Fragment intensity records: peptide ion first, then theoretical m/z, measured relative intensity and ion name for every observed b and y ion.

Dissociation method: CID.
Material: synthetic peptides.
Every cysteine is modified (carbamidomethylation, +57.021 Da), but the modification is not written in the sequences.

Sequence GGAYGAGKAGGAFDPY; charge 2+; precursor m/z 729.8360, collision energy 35
279.134: 47 <y2>
349.151: 2 <b4>
367.185: 1 <b9++>
394.161: 15 <y3>
406.172: 3 <b5>
424.206: 1 <b11++>
463.224: 1 <y9++>
477.209: 8 <b6>
527.254: 1 <y11++>
533.259: 1 <b13++>
534.231: 2 <b7>
541.229: 7 <y4>
555.764: 2 <y12++>
590.773: 7 <b14++>
612.266: 3 <y5>
637.296: 13 <y13++>
639.299: 34 <b15++>
662.326: 8 <b8>
669.288: 11 <y6>
672.815: 9 <y14++>
701.325: 15 <y15++>
733.363: 1 <b9>
790.384: 10 <b10>
797.346: 11 <y8>
847.406: 5 <b11>
918.443: 14 <b12>
925.441: 6 <y9>
982.463: 29 <y10>
1053.500: 8 <y11>
1065.511: 28 <b13>
1110.521: 21 <y12>
1180.538: 100 <b14>
1273.585: 1 <y13>
1277.591: 1 <b15>
1344.622: 1 <y14>

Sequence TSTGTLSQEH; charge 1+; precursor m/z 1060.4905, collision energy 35
413.178: 15 <y3>
500.210: 93 <y4>
561.288: 10 <b6>
613.294: 26 <y5>
648.320: 5 <b7>
714.342: 11 <y6>
771.363: 67 <y7>
776.378: 30 <b8>
872.411: 97 <y8>
905.421: 100 <b9>
959.443: 17 <y9>

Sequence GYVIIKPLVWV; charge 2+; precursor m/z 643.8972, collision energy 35
221.092: 2 <b2>
304.166: 35 <y2>
320.160: 12 <b3>
371.237: 1 <y6++>
386.242: 1 <b7++>
403.234: 3 <y3>
433.245: 12 <b4>
484.321: 2 <y8++>
492.318: 1 <b9++>
516.318: 1 <y4>
533.855: 5 <y9++>
546.329: 32 <b5>
585.358: 64 <b10++>
613.371: 19 <y5>
615.386: 4 <y10++>
674.424: 5 <b6>
741.466: 25 <y6>
771.476: 1 <b7>
854.550: 22 <y7>
884.560: 6 <b8>
967.634: 18 <y8>
983.629: 100 <b9>
1066.702: 3 <y9>
1169.708: 3 <b10>
1229.766: 1 <y10>

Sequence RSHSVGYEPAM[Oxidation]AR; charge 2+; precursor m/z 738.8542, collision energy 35
244.140: 1 <b2>
246.156: 2 <y2>
381.199: 2 <b3>
393.191: 1 <y3>
394.196: 1 <b7++>
427.197: 1 <y7++>
455.708: 1 <y8++>
458.717: 1 <b8++>
464.229: 1 <y4>
468.231: 3 <b4>
505.242: 1 <y9++>
507.244: 2 <b9++>
548.758: 1 <y10++>
561.281: 47 <y5>
567.300: 4 <b5>
616.280: 4 <b11++>
617.288: 2 <y11++>
624.321: 2 <b6>
651.798: 5 <b12++>
660.804: 3 <y12++>
690.324: 12 <y6>
787.385: 7 <b7>
853.387: 2 <y7>
910.409: 5 <y8>
916.427: 100 <b8>
1009.477: 4 <y9>
1013.480: 1 <b9>
1084.517: 6 <b10>
1096.509: 4 <y10>
1231.552: 2 <b11>
1233.568: 3 <y11>
1302.590: 7 <b12>
1320.600: 8 <y12>

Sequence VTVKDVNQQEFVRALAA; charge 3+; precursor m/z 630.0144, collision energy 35
201.123: 1 <b2>
251.161: 1 <y5++>
272.160: 1 <b5++>
274.176: 1 <y3>
300.192: 1 <b3>
345.213: 1 <y4>
374.229: 1 <y7++>
428.287: 1 <b4>
438.751: 1 <y8++>
442.745: 1 <b8++>
501.314: 5 <y5>
502.780: 2 <y9++>
506.775: 4 <b9++>
543.314: 1 <b5>
571.296: 12 <b10++>
600.383: 68 <y6>
642.382: 1 <b6>
644.830: 3 <b11++>
673.365: 1 <y12++>
694.364: 5 <b12++>
747.451: 7 <y7>
756.425: 2 <b7>
772.415: 5 <b13++>
794.926: 13 <y14++>
807.934: 21 <b14++>
844.460: 3 <y15++>
864.476: 100 <b15++>
876.494: 4 <y8>
884.484: 1 <b8>
894.984: 1 <y16++>
899.994: 10 <b16++>
1004.552: 1 <y9>
1012.542: 1 <b9>
1132.611: 1 <y10>
1141.585: 1 <b10>
1288.653: 1 <b11>
1387.722: 1 <b12>

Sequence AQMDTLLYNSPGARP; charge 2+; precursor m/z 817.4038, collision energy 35
272.172: 6 <y2>
331.143: 2 <b3>
343.209: 1 <y3>
400.230: 6 <y4>
431.214: 1 <y8++>
446.170: 4 <b4>
487.756: 1 <y9++>
497.283: 86 <y5>
544.298: 1 <y10++>
547.218: 6 <b5>
584.315: 52 <y6>
594.822: 1 <y11++>
652.336: 1 <y12++>
660.302: 29 <b6>
698.358: 59 <y7>
717.856: 9 <y13++>
759.872: 100 <b14++>
773.386: 48 <b7>
781.885: 2 <y14++>
861.421: 98 <y8>
936.450: 44 <b8>
974.505: 62 <y9>
1050.492: 26 <b9>
1087.589: 16 <y10>
1137.525: 65 <b10>
1188.637: 12 <y11>
1234.577: 2 <b11>
1291.599: 2 <b12>
1303.664: 10 <y12>
1362.636: 16 <b13>
1434.705: 11 <y13>
1518.737: 1 <b14>

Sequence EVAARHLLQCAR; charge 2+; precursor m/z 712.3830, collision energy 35
229.118: 3 <b2>
246.156: 4 <y2>
300.155: 2 <b3>
371.193: 1 <b4>
380.710: 2 <y6++>
389.222: 7 <b7++>
406.187: 10 <y3>
449.240: 4 <y7++>
509.793: 14 <b9++>
527.290: 24 <y8++>
527.294: 24 <b5>
534.245: 13 <y4>
562.809: 5 <y9++>
589.809: 46 <b10++>
625.327: 5 <b11++>
647.862: 100 <y11++>
664.353: 9 <b6>
760.413: 24 <y6>
777.437: 11 <b7>
890.521: 15 <b8>
897.472: 70 <y7>
1018.579: 14 <b9>
1053.573: 1 <y8>
1124.611: 1 <y9>
1178.610: 13 <b10>
1249.647: 31 <b11>
1294.716: 2 <y11>

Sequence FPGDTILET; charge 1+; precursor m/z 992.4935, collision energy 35
302.150: 1 <b3>
362.192: 2 <y3>
417.177: 28 <b4>
475.276: 3 <y4>
518.225: 6 <b5>
576.324: 10 <y5>
631.309: 23 <b6>
691.351: 1 <y6>
744.393: 28 <b7>
748.372: 1 <y7>
845.425: 26 <y8>
873.435: 100 <b8>

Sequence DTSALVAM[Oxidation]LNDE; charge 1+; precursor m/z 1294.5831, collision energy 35
375.151: 1 <b4>
377.130: 1 <y3>
488.235: 5 <b5>
490.214: 15 <y4>
587.304: 19 <b6>
637.250: 45 <y5>
658.341: 27 <b7>
708.287: 100 <y6>
805.376: 68 <b8>
807.355: 36 <y7>
918.460: 100 <b9>
920.439: 34 <y8>
991.477: 18 <y9>
1032.503: 44 <b10>
1078.509: 21 <y10>
1147.530: 78 <b11>
1179.556: 3 <y11>

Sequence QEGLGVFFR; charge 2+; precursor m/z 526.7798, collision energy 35
175.119: 2 <y1>
258.108: 6 <b2>
284.666: 1 <y4++>
315.130: 1 <b3>
322.187: 16 <y2>
369.719: 1 <y6++>
398.229: 3 <y7++>
428.214: 7 <b4>
462.751: 1 <y8++>
469.256: 100 <y3>
485.235: 1 <b5>
568.324: 16 <y4>
584.304: 3 <b6>
625.346: 60 <y5>
731.372: 1 <b7>
738.430: 2 <y6>
795.451: 18 <y7>
878.441: 1 <b8>
924.494: 1 <y8>

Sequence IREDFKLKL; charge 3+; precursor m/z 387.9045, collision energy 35
132.102: 3 <y1>
187.144: 1 <y3++>
200.121: 1 <b3++>
251.192: 1 <y4++>
260.197: 8 <y2>
270.192: 1 <b2>
324.726: 100 <y5++>
331.169: 1 <b5++>
373.281: 12 <y3>
382.239: 6 <y6++>
395.216: 1 <b6++>
399.235: 1 <b3>
446.761: 1 <y7++>
451.758: 2 <b7++>
501.376: 2 <y4>
514.262: 48 <b4>
524.811: 18 <y8++>
648.444: 1 <y5>
661.330: 1 <b5>
789.425: 1 <b6>
892.514: 1 <y7>
902.509: 1 <b7>

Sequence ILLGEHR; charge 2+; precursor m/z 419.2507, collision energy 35
175.119: 7 <y1>
227.175: 31 <b2>
306.167: 39 <y5++>
312.178: 9 <y2>
332.195: 2 <b6++>
340.259: 6 <b3>
362.709: 20 <y6++>
397.281: 12 <b4>
441.220: 4 <y3>
498.242: 34 <y4>
526.324: 2 <b5>
611.326: 100 <y5>
663.382: 3 <b6>
724.410: 18 <y6>

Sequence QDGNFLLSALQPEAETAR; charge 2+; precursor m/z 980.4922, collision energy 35
347.204: 2 <y3>
415.157: 2 <b4>
476.246: 2 <y4>
507.764: 1 <y9++>
543.283: 1 <y10++>
547.283: 6 <y5>
562.226: 1 <b5>
586.799: 1 <y11++>
643.341: 2 <y12++>
675.310: 2 <b6>
676.326: 2 <y6>
773.379: 100 <y7>
773.417: 100 <y14++>
788.394: 3 <b7>
830.439: 1 <y15++>
875.426: 1 <b8>
901.437: 34 <y8>
916.463: 1 <y17++>
946.463: 4 <b9>
1014.521: 22 <y9>
1059.547: 7 <b10>
1085.559: 17 <y10>
1172.591: 40 <y11>
1187.605: 20 <b11>
1284.658: 1 <b12>
1285.675: 19 <y12>
1398.759: 6 <y13>
1413.701: 1 <b13>
1484.738: 1 <b14>
1545.827: 1 <y14>
1613.781: 1 <b15>
1659.870: 1 <y15>
1714.828: 1 <b16>
1716.891: 1 <y16>
1785.865: 1 <b17>
1831.918: 1 <y17>

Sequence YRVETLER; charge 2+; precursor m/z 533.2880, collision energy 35
175.119: 38 <y1>
304.162: 9 <y2>
320.172: 21 <b2>
417.246: 5 <y3>
419.240: 4 <b3>
446.232: 1 <b7++>
451.756: 4 <y7++>
518.293: 47 <y4>
548.283: 27 <b4>
647.336: 24 <y5>
649.330: 11 <b5>
746.404: 85 <y6>
762.414: 29 <b6>
891.457: 100 <b7>